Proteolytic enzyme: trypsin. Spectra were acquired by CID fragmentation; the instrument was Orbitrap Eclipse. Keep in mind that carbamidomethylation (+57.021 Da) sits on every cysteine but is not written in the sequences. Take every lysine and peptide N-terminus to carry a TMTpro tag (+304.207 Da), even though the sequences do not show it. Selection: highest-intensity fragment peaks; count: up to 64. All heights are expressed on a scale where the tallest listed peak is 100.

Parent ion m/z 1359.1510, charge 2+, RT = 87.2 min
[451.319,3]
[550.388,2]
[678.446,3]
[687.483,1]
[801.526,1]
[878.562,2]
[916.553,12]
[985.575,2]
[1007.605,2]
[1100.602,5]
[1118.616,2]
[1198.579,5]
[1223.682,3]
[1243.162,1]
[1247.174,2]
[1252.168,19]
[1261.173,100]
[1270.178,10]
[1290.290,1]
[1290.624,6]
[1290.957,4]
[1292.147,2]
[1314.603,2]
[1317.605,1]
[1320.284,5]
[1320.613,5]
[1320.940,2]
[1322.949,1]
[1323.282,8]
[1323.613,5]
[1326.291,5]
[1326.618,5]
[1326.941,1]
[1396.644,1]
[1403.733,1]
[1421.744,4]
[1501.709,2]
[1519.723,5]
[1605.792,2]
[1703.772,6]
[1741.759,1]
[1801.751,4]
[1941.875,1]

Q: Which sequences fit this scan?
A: RIINDS(ph)DS(ph)ESEETVQVK [0.95]

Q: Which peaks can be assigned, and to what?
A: y1 (451.319); y2 (550.388); y3 (678.446); b3 (687.483); b4 (801.526); y5 (878.562); b5 (916.553); b6-98 (985.575); y6 (1007.605); b7-98 (1100.602); b7 (1198.579); y8 (1223.682); b9-98 (1396.644); y10-98 (1421.744); y10-18 (1501.709); y10 (1519.723); y12-98 (1703.772); b12-98 (1741.759); y12 (1801.751); b14-98 (1941.875)

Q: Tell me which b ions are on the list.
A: b3, b4, b5 and b7.

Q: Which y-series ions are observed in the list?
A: y1, y2, y3, y5, y6, y8, y10 and y12.